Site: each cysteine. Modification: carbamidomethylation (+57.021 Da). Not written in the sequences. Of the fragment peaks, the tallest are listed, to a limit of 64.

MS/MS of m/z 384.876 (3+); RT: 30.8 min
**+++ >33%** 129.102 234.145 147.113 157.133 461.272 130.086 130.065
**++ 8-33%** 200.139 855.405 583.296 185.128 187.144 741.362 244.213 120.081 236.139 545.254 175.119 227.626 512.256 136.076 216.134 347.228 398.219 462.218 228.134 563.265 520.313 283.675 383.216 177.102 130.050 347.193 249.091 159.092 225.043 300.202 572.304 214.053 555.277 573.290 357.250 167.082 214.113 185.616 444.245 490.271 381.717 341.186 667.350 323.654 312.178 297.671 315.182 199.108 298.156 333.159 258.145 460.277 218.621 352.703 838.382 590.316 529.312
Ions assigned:
y1 175.119
y2 312.178
y3 383.216
y4 512.256
y5 583.296
y7 741.362
y8 855.405
b2 185.128
y8-NH3 838.382
a2 157.133
Plausible peptides:
  LAINGTAEAHR	near certain, 99%
Modifications: none | Theoretical neutral mass: 1151.6047 Da | Bonds covered: 8 of 10 | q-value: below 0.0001 | Source protein: Xaa-Pro dipeptidase (EHI_010070, C4M0S1) | Position in protein: 186-196
Likely co-fragmented peptide: KWM(ox)TENISK [z=3] - y1 147.113, y2 234.145, b2 315.182, y3 347.228, y4 461.272, b3 462.218, b4 563.265, y5 590.316

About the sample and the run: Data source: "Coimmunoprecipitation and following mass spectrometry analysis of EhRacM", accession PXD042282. The sample derives from Entamoeba histolytica HM-1:IMSS. The sample: strain: HM-1:IMSS; material: trophozoites; genotype: HA-EhRacM overexpression; treatment: DSP crosslinking; medium: BIS medium; extract: anti-HA co-immunoprecipitation eluate. Peptides were produced with trypsin as the protease. Instrument of acquisition: Orbitrap Fusion Lumos.